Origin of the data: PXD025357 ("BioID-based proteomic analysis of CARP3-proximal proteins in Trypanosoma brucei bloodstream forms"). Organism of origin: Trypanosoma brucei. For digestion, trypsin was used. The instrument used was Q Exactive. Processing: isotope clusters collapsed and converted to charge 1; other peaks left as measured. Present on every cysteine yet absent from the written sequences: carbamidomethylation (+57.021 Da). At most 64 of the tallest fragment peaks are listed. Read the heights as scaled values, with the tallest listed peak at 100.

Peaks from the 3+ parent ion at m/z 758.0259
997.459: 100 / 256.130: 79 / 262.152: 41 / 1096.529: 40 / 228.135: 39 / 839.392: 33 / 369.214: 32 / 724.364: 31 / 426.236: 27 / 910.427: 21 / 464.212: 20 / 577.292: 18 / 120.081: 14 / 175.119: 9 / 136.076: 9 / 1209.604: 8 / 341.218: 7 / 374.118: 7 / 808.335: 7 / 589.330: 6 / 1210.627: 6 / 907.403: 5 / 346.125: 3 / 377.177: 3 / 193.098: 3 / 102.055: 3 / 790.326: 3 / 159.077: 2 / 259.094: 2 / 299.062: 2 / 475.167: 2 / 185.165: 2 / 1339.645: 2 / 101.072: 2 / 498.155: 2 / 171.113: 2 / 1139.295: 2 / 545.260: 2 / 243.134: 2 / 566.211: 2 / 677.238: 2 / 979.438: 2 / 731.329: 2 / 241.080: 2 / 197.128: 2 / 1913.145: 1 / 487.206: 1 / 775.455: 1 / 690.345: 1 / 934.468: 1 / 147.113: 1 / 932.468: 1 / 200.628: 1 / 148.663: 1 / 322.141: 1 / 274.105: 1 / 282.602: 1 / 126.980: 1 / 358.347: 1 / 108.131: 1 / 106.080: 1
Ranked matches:
1. [Formyl]-NILGYTDEELVSADFISDSR (confidence 85%)
2. another sequence or form (confidence 15%)
Modifications: formylation on the N-terminus
Mass error: +0.7 ppm
Bond coverage: 15 of 19
Source protein: Glyceraldehyde-3-phosphate dehydrogenase, glycosomal (P22512)
Protein positions: 287-306
Taxon: Trypanosoma brucei
Precursor neutral mass: 2271.056 Da
Order not shown by the fragments: N1-I2, Y5-T6, D7-E9
Fragment matches:
- imm(E), 102.06
- imm(F), 120.08
- imm(Y), 136.08
- internal SA, 159.08
- internal LG, 171.11
- y1, 175.12
- a2, 228.14
- internal EE-H2O, 241.08
- internal EL, 243.13
- b2, 256.13
- internal EE, 259.09
- y2, 262.15
- internal SAD, 274.11
- internal GYT, 322.14
- a3, 341.22
- internal TDE, 346.13
- b3, 369.21
- internal DEE, 374.12
- y3, 377.18
- b4, 426.24
- y4, 464.21
- internal TDEE, 475.17
- internal DEEL, 487.21
- y5, 577.29
- b6, 690.35
- y6, 724.36
- y7, 839.39
- y8, 910.43
- y9, 997.46
- y10, 1096.53
- y11, 1209.60